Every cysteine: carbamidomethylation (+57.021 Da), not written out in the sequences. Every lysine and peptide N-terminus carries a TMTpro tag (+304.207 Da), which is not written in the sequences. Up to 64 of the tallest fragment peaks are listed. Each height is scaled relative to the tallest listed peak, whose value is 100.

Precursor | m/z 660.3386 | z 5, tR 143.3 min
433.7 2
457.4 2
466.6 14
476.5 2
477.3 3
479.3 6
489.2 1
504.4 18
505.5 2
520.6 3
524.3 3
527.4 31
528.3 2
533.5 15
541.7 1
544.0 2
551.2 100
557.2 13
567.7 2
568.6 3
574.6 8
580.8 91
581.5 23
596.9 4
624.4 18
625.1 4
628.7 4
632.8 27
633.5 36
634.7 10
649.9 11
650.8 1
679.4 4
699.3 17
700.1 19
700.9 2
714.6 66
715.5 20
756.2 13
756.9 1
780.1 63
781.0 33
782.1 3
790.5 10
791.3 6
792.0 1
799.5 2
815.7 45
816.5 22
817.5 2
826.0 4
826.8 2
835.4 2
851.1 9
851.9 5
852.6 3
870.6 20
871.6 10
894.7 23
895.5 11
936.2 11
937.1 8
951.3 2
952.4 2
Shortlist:
  HGEEVTPEDVLSAAMYPDVFAHFK, 99%
Modifications: only the fixed ones
From protein: Pyruvate carboxylase, mitochondrial (PC, P11498)
Taxon: Homo sapiens
Order not shown by the fragments: H1-T6, P7-D9, Y16-K24
Marked peaks: y9++ at 714.6 | y10++ at 780.1 | y11++ at 815.7 | y12++ at 851.1 | y13++ at 894.7 | b6++ at 479.3 | b9++ at 649.9 | b10++ at 699.3 | b11++ at 756.2 | b14++ at 870.6 | b15++ at 936.2 | b12-H2O++ at 790.5

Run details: In terms of species, the sample is from Homo sapiens. Sample conditions: strain: HEK293A; material: cells; extract: streptavidin pulldown of biotinylated proteins; multiplexed conditions: Galphaq(Q209L)-TurboID, Galphaq(wild type)-TurboID, TurboID-CaaX control. Proteolysis was carried out with trypsin. The instrument was Orbitrap Fusion, and the fragmentation method was CID. MS2 resolution: low (0.5 m/z tolerance).